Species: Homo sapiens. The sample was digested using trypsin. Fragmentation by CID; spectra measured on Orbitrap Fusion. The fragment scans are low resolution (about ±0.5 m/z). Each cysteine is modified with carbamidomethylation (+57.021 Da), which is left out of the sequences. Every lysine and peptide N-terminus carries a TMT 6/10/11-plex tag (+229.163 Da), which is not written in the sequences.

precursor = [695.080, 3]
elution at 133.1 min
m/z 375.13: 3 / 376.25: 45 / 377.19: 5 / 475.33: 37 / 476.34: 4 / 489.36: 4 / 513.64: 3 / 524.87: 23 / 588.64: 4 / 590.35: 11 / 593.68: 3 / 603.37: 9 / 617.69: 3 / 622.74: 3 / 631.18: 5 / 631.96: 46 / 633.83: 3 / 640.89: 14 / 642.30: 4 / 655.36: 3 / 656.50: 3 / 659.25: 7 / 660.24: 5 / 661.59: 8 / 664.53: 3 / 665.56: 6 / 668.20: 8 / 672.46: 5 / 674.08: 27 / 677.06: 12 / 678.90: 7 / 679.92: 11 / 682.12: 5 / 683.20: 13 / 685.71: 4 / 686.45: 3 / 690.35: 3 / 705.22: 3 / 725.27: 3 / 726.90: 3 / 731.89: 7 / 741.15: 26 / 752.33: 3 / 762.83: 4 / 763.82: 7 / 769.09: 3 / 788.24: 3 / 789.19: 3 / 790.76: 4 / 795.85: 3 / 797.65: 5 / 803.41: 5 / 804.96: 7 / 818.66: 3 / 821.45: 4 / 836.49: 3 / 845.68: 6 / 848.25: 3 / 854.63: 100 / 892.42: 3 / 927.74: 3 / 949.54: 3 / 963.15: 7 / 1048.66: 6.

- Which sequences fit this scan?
  - YITTIAGVMTLSQVK - 0.99

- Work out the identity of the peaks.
  y1 (376.25), y2 (475.33), y3 (603.37), y10^2 (631.96), b5 (821.45), b6 (892.42), b7 (949.54), b8 (1048.66), b8^2 (524.87), b9^2 (590.35), b10^2 (640.89), b12^2 (741.15), b14^2 (854.63), y1 isotope (377.19), y2 isotope (476.34)

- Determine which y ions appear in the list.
  y1, y2, y3 and y10.

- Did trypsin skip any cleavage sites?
  None.